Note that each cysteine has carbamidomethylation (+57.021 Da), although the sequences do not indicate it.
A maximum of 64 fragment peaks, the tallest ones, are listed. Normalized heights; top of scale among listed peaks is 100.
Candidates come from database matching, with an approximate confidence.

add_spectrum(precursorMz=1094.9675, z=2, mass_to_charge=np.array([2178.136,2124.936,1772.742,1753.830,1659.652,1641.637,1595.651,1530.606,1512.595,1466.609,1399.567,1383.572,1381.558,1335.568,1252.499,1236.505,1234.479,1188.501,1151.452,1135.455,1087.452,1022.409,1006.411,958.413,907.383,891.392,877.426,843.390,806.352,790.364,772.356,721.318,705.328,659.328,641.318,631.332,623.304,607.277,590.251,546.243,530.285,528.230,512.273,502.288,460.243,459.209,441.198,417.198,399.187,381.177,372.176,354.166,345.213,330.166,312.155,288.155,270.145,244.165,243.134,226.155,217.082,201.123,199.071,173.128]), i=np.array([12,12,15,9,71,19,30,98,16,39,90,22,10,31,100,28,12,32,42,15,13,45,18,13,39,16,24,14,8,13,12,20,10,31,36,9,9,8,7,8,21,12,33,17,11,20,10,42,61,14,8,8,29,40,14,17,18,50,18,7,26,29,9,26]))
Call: SLSELEMFTEDGENM(ox)DTPK, 0.99
PTMs: oxidation on M15
Bonds covered: 15 of 18
Residues the ladder does not order: S1-L2, G12-E13, P18-K19
Peaks accounted for:
y_2 +PK	244.165
y_3 +T	345.213
y_4 +D	460.243
y_5 +M(ox)	607.277
y_6 +N	721.318
y_8 +GE	907.383
y_9 +D	1022.409
y_10 +E	1151.452
y_11 +T	1252.499
y_12 +F	1399.567
y_13 +M	1530.606
y_14 +E	1659.652
y_15 +L	1772.742
b_2 +SL	201.123
b_3 +S	288.155
b_4 +E	417.198
b_5 +L	530.285
b_6 +E	659.328
b_7 +M	790.364
y_2-18	226.155
y_5-17	590.251
y_8-64	843.390
y_9-64	958.413
y_10-64	1087.452
y_11-64	1188.501
y_11-18	1234.479
y_12-64	1335.568
y_12-18	1381.558
y_13-64	1466.609
y_13-18	1512.595
y_14-64	1595.651
y_14-18	1641.637
b_3-18	270.145
b_4-18	399.187
b_5-18	512.273
b_6-18	641.318
b_7-18	772.356
a_2	173.128
a_5	502.288
a_6	631.332
internal-SE-18	199.071
internal-SE	217.082
internal-EL	243.134
internal-LSE-18	312.155
internal-LSE	330.166
internal-ELE-18	354.166
internal-ELE	372.176
internal-SELE	459.209

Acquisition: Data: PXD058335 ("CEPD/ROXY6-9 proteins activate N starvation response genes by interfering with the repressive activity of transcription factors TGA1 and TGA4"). Source organism: Arabidopsis thaliana. The sample: strain: Col-0; material: root; treatment: biotin 150 µM, 1 h; extract: streptavidin pull-down of biotinylated proteins. Peptides were generated by digestion with trypsin. The mass spectrometer was Q Exactive HF. The peak lists were processed by MaxQuant, which moves fragments of known charge to their 1+ m/z.